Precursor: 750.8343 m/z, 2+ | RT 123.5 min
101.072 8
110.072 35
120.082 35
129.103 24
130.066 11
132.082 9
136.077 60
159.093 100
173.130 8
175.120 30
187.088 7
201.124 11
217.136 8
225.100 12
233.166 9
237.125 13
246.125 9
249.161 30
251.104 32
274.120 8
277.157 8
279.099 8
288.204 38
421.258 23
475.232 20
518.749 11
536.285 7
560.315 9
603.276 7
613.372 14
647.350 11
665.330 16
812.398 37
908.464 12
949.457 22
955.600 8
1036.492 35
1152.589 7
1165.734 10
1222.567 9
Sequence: DYWSHFEDFVR
ID confidence: very high, 99%
Mods: none
Formula: C71H89N17O20
Calculated mass: 1499.6470 Da
Source protein: Endonuclease (CAALFM_C500280CA, Q5A4X9)
Location: 174-184
Species: Candida albicans
Order not fixed by the main ion series: D1-Y2, F9-V10
Ion assignments: imm. H (110.072), imm. F (120.082), imm. Y (136.077), imm. W (159.093), y1 (175.120), internal SH (225.100), internal WS-28 (246.125), a2 (251.104), internal WS (274.120), b2 (279.099), y3 (421.258), y7^2+ (475.232), y8^2+ (518.749), y4 (536.285), y9-17^2+ (603.276), y5 (665.330), y6 (812.398), y7 (949.457), y8 (1036.492), y9 (1222.567)

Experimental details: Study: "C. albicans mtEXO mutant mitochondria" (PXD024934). The sample was taken from Candida albicans. Experimental condition: material: isolated mitochondria; extract: FASP trypsin digest. Digestion: trypsin. Precursors were fragmented using HCD; instrument: LTQ Orbitrap Elite.